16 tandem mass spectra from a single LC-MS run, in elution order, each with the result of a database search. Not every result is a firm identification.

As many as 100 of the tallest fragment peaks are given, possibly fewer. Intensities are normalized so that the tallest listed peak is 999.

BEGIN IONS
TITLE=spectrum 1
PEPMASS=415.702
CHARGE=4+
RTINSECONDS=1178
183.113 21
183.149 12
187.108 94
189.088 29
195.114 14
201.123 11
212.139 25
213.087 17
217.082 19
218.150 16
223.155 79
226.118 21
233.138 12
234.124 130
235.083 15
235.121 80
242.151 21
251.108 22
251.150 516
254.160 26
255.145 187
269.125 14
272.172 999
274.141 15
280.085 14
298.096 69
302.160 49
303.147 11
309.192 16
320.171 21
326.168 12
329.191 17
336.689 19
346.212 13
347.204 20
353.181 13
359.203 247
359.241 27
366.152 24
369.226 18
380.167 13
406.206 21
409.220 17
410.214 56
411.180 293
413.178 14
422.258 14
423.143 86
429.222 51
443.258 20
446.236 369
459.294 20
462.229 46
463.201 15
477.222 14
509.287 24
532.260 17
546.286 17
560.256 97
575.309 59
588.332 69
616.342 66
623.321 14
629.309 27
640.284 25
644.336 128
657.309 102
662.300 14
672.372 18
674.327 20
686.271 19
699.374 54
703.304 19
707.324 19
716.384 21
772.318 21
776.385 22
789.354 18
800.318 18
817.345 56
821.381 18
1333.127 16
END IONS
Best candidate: LHC(cam)PPPHNNFSSPR, probability 0.99
Elemental formula: C72H106N24O20S
Fragment matches:
- y2, 272.172
- y3, 359.203
- y4, 446.236
- y7, 821.381
- b2, 251.150
- b3, 411.180
- b5++, 303.147
- b8++, 477.222
- y2-H2O, 254.160
- y2-NH3, 255.145
- b2-H2O, 233.138
- a2, 223.155
- internal PP, 195.114
- internal PH, 235.121
- internal HC(cam), 298.096
- internal HNN, 366.152
- internal PPPH, 429.222
- internal PHNN, 463.201
- internal PPHNN, 560.256
- internal PPPHNN, 657.309
- internal PPHNNF, 707.324

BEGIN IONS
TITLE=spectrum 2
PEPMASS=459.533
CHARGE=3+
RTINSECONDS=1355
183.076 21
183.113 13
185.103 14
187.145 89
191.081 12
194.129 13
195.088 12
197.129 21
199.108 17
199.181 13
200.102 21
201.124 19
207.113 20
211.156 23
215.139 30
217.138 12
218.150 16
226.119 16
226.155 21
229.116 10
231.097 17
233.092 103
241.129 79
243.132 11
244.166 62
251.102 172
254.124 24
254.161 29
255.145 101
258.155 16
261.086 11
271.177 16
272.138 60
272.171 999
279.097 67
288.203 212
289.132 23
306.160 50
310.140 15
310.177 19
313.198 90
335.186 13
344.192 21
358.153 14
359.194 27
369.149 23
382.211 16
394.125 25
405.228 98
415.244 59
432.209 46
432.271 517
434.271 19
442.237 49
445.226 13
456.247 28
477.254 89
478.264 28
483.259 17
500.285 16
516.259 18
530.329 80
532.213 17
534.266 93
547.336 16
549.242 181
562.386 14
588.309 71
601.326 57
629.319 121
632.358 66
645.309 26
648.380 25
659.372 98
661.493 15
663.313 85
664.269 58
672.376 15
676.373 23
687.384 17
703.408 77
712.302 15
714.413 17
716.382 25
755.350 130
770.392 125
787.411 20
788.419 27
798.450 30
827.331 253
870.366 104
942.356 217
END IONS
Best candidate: unassigned

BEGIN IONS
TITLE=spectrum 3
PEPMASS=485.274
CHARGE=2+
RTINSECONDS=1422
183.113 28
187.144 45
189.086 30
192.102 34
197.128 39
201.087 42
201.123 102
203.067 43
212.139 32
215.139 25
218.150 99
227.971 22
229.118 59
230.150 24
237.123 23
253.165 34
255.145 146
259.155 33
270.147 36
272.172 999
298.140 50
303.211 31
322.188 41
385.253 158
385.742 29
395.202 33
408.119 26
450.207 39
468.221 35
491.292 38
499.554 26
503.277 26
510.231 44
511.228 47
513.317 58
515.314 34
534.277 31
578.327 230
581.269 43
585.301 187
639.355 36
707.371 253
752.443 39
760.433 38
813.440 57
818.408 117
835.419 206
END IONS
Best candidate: unidentified

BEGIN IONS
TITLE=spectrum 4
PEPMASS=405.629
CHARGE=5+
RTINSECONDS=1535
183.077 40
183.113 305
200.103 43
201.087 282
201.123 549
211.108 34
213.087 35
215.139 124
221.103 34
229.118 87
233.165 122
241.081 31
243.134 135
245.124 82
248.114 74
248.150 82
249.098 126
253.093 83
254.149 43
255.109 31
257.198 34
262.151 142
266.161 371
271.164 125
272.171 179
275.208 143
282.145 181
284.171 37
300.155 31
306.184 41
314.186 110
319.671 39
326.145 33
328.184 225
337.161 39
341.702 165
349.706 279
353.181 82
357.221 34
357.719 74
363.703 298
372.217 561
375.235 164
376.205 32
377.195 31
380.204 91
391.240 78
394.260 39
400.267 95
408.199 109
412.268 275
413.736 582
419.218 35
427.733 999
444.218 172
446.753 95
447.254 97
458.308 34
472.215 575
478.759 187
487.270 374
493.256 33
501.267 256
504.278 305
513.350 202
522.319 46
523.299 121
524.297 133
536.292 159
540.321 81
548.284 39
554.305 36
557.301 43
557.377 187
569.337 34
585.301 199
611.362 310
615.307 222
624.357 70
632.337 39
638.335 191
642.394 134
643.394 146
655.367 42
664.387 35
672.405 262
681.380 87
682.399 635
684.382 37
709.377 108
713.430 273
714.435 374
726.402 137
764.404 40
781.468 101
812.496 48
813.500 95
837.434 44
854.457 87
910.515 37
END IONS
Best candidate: not identified

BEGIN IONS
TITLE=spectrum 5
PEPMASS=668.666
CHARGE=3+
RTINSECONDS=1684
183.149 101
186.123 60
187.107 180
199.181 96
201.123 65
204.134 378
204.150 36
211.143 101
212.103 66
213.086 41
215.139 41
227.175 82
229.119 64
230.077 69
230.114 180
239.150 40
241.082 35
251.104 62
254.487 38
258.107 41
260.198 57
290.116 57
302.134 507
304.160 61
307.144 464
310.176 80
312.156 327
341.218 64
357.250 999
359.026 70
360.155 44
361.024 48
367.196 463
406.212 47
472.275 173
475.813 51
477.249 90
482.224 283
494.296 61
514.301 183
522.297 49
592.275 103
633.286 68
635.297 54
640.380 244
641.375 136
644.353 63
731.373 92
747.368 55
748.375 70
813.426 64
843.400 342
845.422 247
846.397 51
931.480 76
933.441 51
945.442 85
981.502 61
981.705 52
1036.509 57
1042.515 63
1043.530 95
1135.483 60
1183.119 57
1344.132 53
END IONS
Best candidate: TQQVRDDAKQELDAVC(cam)K, probability 0.90
Elemental formula: C81H138N26O31S
Fragment matches:
- y2, 307.144
- y3, 406.212
- y4, 477.249
- y5, 592.275
- b2, 230.114
- b7, 843.400
- y2-NH3, 290.116
- y8-NH3, 945.442
- b2-H2O, 212.103
- b2-NH3, 213.086

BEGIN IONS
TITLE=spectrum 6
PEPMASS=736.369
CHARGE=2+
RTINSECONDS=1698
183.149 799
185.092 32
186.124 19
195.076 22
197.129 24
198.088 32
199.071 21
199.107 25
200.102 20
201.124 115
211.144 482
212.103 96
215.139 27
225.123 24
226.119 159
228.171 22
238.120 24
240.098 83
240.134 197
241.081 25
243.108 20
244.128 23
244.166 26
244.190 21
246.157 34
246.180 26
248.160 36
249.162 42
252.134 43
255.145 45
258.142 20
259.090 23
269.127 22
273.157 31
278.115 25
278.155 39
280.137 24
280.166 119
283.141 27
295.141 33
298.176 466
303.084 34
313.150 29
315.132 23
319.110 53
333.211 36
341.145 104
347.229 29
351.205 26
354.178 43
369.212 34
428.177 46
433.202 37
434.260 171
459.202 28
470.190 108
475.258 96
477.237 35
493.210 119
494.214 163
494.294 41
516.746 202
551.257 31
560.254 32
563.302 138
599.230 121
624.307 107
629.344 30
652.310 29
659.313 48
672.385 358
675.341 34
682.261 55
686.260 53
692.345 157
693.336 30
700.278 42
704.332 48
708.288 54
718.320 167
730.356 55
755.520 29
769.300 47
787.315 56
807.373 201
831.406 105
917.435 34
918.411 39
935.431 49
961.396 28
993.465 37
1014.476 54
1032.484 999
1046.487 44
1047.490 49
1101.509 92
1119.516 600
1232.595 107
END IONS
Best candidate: AAPLSPQDEETSVK, probability 0.99
Elemental formula: C62H102N16O25
Fragment matches:
- y2, 246.180
- y3, 333.211
- y4, 434.260
- y5, 563.302
- y6, 692.345
- y7, 807.373
- y8, 935.431
- y9, 1032.484
- y9++, 516.746
- y10, 1119.516
- y11, 1232.595
- b3, 240.134
- y2-H2O, 228.171
- y8-NH3, 918.411
- y9-H2O, 1014.476
- y10-H2O, 1101.509
- y10-H2O++, 551.257
- internal PLS-H2O, 280.166
- internal SPQ-H2O, 295.141
- internal PLS, 298.176
- internal SPQ, 313.150
- internal PQD, 341.145
- internal APLS, 369.212
- internal SPQD, 428.177
- internal PQDE, 470.190
- internal PQDEE, 599.230
- internal PQDEET, 700.278

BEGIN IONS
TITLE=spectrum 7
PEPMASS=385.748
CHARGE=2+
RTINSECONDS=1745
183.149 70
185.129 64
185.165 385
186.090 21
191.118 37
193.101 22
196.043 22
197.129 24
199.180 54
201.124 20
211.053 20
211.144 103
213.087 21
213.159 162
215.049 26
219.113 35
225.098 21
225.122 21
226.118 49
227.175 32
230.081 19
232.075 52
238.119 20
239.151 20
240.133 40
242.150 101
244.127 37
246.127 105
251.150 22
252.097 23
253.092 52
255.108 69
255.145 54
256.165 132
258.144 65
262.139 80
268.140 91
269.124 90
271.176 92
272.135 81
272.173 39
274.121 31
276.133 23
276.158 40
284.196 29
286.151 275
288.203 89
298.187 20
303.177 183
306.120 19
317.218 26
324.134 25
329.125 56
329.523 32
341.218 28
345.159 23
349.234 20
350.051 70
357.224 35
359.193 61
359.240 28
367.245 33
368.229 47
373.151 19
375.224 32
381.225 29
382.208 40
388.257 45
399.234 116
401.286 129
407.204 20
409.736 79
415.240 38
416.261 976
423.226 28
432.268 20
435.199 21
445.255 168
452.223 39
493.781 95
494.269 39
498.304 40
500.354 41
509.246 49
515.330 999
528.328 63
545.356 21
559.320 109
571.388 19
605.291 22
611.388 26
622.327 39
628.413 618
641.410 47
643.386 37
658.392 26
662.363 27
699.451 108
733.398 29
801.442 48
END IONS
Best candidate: AALVIQR, probability 0.85; or something else, probability 0.15
Elemental formula: C34H63N11O9
Fragment matches:
- y2, 303.177
- y3, 416.261
- y4, 515.330
- y5, 628.413
- y6, 699.451
- b3, 256.165
- y2-NH3, 286.151
- y3-NH3, 399.234
- y4-NH3, 498.304
- y5-NH3, 611.388
- internal AL, 185.129
- internal LV-CO, 185.165
- internal LV, 213.159
- internal IQ, 242.150
- internal ALV, 284.196
- internal VIQ, 341.218

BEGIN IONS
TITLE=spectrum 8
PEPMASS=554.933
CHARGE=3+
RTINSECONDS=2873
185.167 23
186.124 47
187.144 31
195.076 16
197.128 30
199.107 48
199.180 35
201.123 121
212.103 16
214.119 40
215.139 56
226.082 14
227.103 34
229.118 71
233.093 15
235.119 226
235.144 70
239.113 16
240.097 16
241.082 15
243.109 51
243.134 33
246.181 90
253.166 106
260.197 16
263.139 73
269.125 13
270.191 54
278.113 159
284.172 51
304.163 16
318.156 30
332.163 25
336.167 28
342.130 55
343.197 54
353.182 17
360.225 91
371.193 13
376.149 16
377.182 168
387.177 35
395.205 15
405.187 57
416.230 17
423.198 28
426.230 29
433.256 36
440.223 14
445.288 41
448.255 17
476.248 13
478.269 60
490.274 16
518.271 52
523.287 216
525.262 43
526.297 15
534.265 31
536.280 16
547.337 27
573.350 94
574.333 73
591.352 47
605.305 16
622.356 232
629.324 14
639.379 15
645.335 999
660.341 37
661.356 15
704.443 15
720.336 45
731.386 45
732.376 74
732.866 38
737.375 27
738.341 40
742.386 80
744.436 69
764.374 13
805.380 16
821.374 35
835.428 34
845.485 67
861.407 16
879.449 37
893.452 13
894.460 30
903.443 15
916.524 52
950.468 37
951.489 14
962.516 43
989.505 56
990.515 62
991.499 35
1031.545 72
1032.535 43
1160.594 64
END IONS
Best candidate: (ac)-MMTPEDATGLEAARK, probability 0.90
Elemental formula: C68H115N19O25S2
Fragment matches:
- y4, 445.288
- y5, 574.333
- y7, 744.436
- y8, 845.485
- y9, 916.524
- y10, 1031.545
- y11, 1160.594
- y12++, 629.324

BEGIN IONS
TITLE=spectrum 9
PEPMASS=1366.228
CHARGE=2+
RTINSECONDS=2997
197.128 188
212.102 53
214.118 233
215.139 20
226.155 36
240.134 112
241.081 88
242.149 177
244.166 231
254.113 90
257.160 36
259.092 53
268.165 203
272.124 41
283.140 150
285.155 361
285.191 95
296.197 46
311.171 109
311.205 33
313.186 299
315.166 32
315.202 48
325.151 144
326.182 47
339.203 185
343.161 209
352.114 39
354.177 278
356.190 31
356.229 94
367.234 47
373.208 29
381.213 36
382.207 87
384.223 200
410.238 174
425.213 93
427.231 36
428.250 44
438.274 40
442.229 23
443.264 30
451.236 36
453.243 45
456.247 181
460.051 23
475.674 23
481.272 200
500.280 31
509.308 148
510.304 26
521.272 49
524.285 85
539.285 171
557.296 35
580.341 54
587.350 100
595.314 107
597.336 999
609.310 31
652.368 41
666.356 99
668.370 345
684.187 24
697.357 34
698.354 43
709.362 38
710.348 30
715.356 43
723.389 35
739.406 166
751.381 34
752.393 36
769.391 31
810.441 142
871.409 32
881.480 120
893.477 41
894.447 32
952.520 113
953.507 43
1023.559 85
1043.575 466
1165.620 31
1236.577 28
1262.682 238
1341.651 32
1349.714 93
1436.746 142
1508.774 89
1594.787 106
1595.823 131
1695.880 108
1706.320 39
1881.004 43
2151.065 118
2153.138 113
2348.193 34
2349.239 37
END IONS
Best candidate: no confident match

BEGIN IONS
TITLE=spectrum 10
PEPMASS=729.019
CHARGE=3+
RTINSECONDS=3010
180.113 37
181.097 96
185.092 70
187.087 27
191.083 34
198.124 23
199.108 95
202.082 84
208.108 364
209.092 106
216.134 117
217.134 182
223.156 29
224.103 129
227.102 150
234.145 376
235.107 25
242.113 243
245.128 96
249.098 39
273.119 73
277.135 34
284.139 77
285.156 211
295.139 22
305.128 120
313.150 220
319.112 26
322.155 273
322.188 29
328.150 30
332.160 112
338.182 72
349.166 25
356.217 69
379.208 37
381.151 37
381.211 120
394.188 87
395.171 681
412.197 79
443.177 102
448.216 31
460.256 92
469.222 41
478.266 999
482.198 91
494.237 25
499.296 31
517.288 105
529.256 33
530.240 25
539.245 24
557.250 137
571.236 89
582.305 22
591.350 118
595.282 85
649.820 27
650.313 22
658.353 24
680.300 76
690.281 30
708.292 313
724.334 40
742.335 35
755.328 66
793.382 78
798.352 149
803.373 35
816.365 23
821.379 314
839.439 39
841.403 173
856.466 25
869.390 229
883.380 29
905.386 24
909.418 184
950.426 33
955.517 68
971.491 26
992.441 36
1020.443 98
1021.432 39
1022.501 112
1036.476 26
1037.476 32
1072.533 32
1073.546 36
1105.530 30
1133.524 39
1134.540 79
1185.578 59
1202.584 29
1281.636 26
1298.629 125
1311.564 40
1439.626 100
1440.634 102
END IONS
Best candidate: QPWYPSGAPETDQHIPFSK, probability 0.99
Elemental formula: C101H141N25O30
Fragment matches:
- y2, 234.145
- y3, 381.211
- y4, 478.266
- y5, 591.350
- y7, 856.466
- y8, 971.491
- y9, 1072.533
- y11, 1298.629
- y11++, 649.820
- b3, 412.197
- b7, 816.365
- y2-H2O, 216.134
- y4-H2O, 460.256
- y7-NH3, 839.439
- b2-H2O, 208.108
- b2-NH3, 209.092
- b3-H2O, 394.188
- b3-NH3, 395.171
- b4-H2O, 557.250
- b7-H2O, 798.352
- b8-H2O, 869.390
- b12-H2O, 1311.564
- b13-H2O, 1439.626
- a2, 198.124
- internal PS, 185.092
- internal PE-CO, 199.108
- internal PF-CO, 217.134
- internal PSG-H2O, 224.103
- internal PE, 227.102
- internal FS, 235.107
- internal PSG, 242.113
- internal PF, 245.128
- internal PW, 284.139
- internal PSGA, 313.150
- internal PET, 328.150
- internal PFS, 332.160
- internal QHI, 379.208
- internal DQH, 381.151
- internal PETD, 443.177
- internal TDQH, 482.198
- internal DQHI, 494.237
- internal PSGAPE, 539.245
- internal PETDQ, 571.236
- internal PETDQH, 708.292
- b13-H2O isotope, 1440.634

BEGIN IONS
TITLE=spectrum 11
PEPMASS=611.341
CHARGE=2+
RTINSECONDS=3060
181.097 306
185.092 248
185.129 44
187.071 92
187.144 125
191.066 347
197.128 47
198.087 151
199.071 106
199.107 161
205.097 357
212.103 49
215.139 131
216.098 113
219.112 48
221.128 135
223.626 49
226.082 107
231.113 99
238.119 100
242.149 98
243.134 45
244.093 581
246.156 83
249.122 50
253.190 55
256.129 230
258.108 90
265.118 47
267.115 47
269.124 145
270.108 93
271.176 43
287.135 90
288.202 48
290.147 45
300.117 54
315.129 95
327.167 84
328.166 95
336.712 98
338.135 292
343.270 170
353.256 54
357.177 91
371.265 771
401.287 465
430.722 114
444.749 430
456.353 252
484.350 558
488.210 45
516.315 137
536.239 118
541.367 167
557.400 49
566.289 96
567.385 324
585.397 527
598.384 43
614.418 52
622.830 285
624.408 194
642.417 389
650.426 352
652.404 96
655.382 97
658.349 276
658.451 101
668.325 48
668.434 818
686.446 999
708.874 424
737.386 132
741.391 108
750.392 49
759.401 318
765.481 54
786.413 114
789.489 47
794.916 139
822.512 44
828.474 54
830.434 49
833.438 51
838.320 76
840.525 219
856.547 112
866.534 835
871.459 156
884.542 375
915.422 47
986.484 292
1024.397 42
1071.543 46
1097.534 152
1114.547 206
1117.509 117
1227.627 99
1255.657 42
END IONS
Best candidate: not identified

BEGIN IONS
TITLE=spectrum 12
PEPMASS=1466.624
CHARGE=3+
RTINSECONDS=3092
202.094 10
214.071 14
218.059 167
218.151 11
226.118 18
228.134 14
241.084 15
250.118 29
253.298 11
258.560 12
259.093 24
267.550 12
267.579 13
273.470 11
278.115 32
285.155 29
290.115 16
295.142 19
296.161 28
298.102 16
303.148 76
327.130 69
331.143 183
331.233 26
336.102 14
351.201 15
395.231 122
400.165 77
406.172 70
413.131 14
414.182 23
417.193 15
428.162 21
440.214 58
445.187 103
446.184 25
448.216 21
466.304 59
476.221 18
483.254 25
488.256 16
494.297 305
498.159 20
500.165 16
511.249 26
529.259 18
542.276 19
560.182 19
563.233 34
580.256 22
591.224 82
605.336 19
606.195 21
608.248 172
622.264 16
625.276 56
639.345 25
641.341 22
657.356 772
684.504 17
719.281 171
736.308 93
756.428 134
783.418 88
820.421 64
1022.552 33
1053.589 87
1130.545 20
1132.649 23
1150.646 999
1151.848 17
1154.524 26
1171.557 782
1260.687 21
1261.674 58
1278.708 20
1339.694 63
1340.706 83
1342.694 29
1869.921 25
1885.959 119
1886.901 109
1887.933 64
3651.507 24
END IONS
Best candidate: unidentified

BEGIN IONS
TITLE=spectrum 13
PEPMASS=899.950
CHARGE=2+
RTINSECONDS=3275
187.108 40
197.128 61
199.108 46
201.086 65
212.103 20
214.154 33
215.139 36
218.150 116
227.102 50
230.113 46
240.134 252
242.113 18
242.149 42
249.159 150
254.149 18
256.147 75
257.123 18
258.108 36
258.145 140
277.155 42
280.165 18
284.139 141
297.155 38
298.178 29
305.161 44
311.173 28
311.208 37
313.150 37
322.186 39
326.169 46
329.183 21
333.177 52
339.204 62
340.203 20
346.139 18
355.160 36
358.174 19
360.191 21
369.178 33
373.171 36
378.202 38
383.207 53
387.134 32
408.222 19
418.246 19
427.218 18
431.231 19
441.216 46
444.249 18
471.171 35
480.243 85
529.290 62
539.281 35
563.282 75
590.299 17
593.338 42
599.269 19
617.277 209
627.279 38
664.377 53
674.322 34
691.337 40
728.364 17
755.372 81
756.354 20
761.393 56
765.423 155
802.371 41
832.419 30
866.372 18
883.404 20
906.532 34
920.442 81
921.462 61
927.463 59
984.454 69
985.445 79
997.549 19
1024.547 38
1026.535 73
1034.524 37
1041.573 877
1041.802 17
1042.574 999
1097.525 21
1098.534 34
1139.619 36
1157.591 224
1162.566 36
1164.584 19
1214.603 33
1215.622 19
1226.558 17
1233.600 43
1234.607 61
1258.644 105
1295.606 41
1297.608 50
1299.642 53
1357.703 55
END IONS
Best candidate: TPVEC(cam)IQALGIPEEDK, probability 0.90
Elemental formula: C77H127N19O28S
Fragment matches:
- y5, 617.277
- b2, 199.108
- b3, 298.178
- b4, 427.218
- y3-H2O, 373.171
- y5-H2O, 599.269
- b3-H2O, 280.165

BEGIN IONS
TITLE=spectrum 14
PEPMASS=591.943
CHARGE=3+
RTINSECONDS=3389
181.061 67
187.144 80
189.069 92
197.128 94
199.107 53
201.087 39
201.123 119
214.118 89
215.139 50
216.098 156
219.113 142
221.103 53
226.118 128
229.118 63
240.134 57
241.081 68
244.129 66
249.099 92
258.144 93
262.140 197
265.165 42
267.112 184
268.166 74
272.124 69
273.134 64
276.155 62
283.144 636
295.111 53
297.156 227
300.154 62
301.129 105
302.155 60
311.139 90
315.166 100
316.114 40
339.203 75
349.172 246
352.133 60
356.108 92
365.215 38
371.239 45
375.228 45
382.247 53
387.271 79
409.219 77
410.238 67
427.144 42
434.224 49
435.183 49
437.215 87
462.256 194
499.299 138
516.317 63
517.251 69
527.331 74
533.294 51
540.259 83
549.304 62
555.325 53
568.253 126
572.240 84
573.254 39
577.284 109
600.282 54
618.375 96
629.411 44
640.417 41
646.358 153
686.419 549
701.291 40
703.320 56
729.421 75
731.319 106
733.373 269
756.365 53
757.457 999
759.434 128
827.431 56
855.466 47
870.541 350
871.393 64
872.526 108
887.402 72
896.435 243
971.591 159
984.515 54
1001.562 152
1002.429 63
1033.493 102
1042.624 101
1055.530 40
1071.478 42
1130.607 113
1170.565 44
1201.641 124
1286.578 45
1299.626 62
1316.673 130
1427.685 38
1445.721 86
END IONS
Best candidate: FYMGLEHYGVDLSDK, probability 0.99
Elemental formula: C81H116N18O25S
Fragment matches:
- y2, 262.140
- y3, 349.172
- y4, 462.256
- y5, 577.284
- y7, 733.373
- y8, 896.435
- y9, 1033.493
- y9++, 517.251
- b2, 311.139
- y2-H2O, 244.129
- y10-NH3++, 573.254
- a2, 283.144
- internal GVD, 272.124
- internal GLE, 300.154
- internal MGL, 302.155
- internal YMG, 352.133
- internal GLEH, 437.215

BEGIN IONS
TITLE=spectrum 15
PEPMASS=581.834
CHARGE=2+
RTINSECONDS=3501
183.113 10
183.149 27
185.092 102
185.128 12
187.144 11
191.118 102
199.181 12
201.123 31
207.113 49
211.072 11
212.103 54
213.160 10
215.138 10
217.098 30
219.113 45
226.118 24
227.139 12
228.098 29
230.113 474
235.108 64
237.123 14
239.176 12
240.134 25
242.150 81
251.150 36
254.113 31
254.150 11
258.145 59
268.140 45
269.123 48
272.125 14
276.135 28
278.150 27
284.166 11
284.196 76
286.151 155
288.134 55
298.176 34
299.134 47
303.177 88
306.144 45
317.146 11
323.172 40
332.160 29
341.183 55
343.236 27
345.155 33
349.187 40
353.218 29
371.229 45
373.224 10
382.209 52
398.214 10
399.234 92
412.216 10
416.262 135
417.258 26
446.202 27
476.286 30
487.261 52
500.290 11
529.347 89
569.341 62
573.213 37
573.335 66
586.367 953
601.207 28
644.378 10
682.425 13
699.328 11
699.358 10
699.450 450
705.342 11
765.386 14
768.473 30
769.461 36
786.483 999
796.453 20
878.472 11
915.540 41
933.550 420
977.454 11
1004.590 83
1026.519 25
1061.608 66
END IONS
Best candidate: TGAFSIGLLQR, probability 0.99
Elemental formula: C52H87N15O15
Fragment matches:
- y2, 303.177
- y3, 416.262
- y4, 529.347
- y5, 586.367
- y6, 699.450
- y7, 786.483
- y8, 933.550
- y9, 1004.590
- y10, 1061.608
- b3, 230.113
- y2-NH3, 286.151
- y3-NH3, 399.234
- y5-NH3, 569.341
- y6-NH3, 682.425
- y7-H2O, 768.473
- y7-NH3, 769.461
- y8-H2O, 915.540
- b3-H2O, 212.103
- b5-H2O, 446.202
- internal SI-H2O, 183.113
- internal AF-CO, 191.118
- internal SI, 201.123
- internal FS-CO, 207.113
- internal FS-H2O, 217.098
- internal AF, 219.113
- internal FS, 235.108
- internal SIG-H2O, 240.134
- internal LQ, 242.150
- internal SIG, 258.145
- internal GAF, 276.135
- internal IGL, 284.196
- internal AFS-H2O, 288.134
- internal AFS, 306.144
- internal SIGL, 371.229

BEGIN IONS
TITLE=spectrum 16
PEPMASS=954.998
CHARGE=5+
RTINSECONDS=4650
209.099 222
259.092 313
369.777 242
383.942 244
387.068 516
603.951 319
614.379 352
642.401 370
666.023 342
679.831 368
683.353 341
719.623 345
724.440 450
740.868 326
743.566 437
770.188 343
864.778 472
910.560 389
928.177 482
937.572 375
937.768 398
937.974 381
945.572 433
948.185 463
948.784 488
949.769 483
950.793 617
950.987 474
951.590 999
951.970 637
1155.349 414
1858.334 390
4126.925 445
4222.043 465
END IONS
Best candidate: not identified

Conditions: Species: Leishmania mexicana MHOM/GT/2001/U1103. Sample conditions: strain: MHOM/GT/2001/U1103 Cas9 T7; material: flagellar skeletons (axonemes) of promastigotes; genotype: parental (Cas9 T7); extract: detergent- and salt-insoluble flagellar skeleton fraction. Proteins were cut into peptides with trypsin. Peptides were fragmented with HCD and the spectra were recorded on Q Exactive.